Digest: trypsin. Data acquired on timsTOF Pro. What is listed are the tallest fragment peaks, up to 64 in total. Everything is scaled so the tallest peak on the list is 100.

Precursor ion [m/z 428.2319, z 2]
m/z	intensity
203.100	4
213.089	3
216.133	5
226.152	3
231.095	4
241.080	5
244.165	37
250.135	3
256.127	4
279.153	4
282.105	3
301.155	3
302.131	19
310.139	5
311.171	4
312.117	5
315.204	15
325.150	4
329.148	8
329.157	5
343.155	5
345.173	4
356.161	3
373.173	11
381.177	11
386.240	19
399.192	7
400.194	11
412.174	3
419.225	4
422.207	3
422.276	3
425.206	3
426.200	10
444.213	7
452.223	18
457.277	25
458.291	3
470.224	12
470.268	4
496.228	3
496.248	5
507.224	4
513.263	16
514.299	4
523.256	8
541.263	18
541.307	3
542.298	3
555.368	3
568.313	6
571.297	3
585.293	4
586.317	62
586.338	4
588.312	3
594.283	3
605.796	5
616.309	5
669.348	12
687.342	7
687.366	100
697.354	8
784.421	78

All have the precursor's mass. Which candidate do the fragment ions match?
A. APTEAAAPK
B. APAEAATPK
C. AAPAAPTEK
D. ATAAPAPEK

It's A: APTEAAAPK. Count the b and y ions that match: 10 for A, 3 for B, 2 for C and 2 for D.

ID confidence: 0.99
Peak annotations:
internal TE-H2O 213.089
internal TE 231.095
y2 244.165
internal AAAP 311.171
y3 315.204
internal TEAA 373.173
b4-H2O 381.177
y4 386.240
b4 399.192
p-H2O 2+ 419.225
y5 457.277
b5 470.224
a6 513.263
b6-H2O 523.256
b6 541.263
y6-H2O 568.313
y6 586.317
b7-H2O 594.283
y7-H2O 669.348
y7 687.366
y8 784.421